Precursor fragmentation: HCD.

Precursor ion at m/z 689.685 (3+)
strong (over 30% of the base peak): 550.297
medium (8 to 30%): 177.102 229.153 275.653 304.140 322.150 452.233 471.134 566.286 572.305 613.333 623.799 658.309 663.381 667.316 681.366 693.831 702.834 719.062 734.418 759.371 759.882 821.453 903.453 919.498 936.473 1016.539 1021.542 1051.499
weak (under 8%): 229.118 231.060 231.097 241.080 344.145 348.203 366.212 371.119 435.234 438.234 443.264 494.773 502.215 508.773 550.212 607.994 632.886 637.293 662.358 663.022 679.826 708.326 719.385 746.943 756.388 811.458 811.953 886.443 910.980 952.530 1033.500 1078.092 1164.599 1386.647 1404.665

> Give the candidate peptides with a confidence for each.
KKADEPSFIDDSAIPSHPL
ID confidence: high

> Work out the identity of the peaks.
550.297 = y5, 903.453 = b8, 702.834 = b13++, 322.150 = int(PSH), 663.381 = y6, 1051.499 = y10, 693.831 = b13-H2O++, 821.453 = y8, 936.473 = y9, 759.371 = b14++, 229.153 = y2, 275.653 = y5++, 734.418 = y7, 452.233 = b8++, 566.286 = b10++, 623.799 = b11++, 658.309 = b12-H2O++, 304.140 = int(PSH-H2O), 572.305 = b5, 667.316 = b12++, 1016.539 = b9, 1404.665 = b13, 508.773 = b9++, 366.212 = y3, 435.234 = y4-H2O, 756.388 = b7, 231.060 = int(DD), 443.264 = b4, 1164.599 = y11, 348.203 = y3-H2O, 1386.647 = b13-H2O, 1033.500 = y10-H2O, 229.118 = int(ID), 344.145 = int(IDD)

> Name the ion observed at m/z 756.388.
That's b7 at m/z 756.388, in other words the first 7 residues (KKADEPS), charge 1+.